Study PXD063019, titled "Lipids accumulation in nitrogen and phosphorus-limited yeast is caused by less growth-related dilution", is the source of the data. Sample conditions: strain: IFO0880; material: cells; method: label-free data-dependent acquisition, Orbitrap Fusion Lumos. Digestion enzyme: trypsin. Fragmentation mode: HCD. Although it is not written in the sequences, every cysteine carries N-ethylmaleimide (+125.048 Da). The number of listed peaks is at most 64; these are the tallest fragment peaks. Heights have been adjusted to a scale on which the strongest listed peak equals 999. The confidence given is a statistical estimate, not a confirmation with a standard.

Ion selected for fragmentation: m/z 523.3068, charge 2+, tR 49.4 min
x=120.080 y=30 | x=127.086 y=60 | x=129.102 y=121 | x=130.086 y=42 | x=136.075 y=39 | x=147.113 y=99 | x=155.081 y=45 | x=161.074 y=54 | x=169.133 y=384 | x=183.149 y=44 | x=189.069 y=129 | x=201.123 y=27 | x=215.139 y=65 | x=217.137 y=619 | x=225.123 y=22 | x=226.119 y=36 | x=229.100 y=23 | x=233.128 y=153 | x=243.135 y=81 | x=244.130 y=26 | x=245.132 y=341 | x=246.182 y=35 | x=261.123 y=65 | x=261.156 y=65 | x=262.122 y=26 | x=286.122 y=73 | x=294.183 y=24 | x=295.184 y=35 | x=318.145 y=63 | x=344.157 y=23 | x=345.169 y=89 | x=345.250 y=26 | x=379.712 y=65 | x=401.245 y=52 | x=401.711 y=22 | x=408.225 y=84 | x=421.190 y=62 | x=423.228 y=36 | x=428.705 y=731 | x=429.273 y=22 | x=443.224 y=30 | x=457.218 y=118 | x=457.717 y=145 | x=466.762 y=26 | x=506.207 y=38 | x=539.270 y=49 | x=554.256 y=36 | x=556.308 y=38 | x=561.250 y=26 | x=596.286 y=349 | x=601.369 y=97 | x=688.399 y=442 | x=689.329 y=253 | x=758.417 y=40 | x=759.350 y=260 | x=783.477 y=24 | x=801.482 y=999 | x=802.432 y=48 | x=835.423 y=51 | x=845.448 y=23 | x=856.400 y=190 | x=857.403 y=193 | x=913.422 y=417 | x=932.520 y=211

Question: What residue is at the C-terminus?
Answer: Lysine, K.

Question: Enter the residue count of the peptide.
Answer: Its length is 10 residues.

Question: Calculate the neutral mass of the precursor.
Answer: Result 1044.599 Da; calc: (m/z − 1.00728) × 2.

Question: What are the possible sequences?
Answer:
1) LMLSNAAVVK - confident

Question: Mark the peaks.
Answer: 129.102 [y1-H2O]; 130.086 [y1-NH3]; 147.113 [y1]; 217.137 [a2]; 245.132 [b2]; 246.182 [y2]; 344.157 [SNAA internal]; 345.250 [y3]; 401.245 [y8++]; 466.762 [y9++]; 601.369 [y6]; 688.399 [y7]; 783.477 [y8-H2O]; 801.482 [y8]; 932.520 [y9]
Likely co-fragmented peptide: MGPYGMFNK, charge 2, m/z 522.74; its peaks: 189.069 [b2]; 261.156 [y2]; 286.122 [b3]; 408.225 [y3]; 506.207 [b5]; 596.286 [y5]; 759.350 [y6]; 856.400 [y7]; 913.422 [y8]